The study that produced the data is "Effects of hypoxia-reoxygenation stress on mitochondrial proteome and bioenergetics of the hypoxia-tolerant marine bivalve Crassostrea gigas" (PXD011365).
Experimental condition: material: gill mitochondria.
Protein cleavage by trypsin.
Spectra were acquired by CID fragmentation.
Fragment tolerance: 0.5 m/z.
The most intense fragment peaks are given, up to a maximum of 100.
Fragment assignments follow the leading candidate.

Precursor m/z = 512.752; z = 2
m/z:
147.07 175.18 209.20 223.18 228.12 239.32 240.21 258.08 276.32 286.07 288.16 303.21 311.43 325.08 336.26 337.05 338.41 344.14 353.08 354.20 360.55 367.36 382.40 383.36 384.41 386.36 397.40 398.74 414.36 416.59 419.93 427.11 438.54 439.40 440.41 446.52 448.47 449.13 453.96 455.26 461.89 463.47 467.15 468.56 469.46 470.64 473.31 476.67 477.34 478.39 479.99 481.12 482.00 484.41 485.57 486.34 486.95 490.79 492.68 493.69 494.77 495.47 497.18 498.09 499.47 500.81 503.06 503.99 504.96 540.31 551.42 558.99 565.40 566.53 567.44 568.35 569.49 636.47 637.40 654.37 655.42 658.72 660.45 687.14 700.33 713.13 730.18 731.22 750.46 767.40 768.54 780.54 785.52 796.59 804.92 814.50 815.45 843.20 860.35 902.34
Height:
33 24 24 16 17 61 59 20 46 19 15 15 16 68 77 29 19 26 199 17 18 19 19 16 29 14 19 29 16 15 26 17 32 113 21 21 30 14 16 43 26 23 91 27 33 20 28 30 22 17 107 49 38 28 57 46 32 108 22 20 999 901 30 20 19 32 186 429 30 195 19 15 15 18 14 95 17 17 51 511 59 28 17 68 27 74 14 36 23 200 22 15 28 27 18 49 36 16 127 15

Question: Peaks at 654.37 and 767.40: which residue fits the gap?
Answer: The gap equals 113.03 and corresponds to leucine or isoleucine (L/I), which has a residue mass of 113.08.

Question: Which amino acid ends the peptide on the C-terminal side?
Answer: Residue: lysine (K).

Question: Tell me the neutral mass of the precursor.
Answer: From (m/z − 1.00728) × 2 we get 1023.489 Da.

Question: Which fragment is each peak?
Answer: y(1) +K 147.07 | y(2) +E 276.32 | y(4) +TY 540.31 | y(5) +N 654.37 | y(6) +I 767.40 | b(2) +EQ 258.08 | y(5)-NH3 637.40 | y(6)-NH3 750.46 | b(3)-H2O 353.08 | b(4)-H2O 467.15 | b(5)-H2O 568.35 | b(7)-H2O 860.35 | y(3) or y(7)-H2O 2+ 439.40 | p-H2O 2+ 503.99 | b(5)-H2O 13C 569.49 | y(5) 13C 655.42 | y(6) 13C 768.54

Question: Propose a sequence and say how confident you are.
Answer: EQINTYEK [near certain]

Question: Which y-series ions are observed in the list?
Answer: y1, y2, y4, y5 and y6.

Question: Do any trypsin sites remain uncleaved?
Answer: Missed cleavages: none.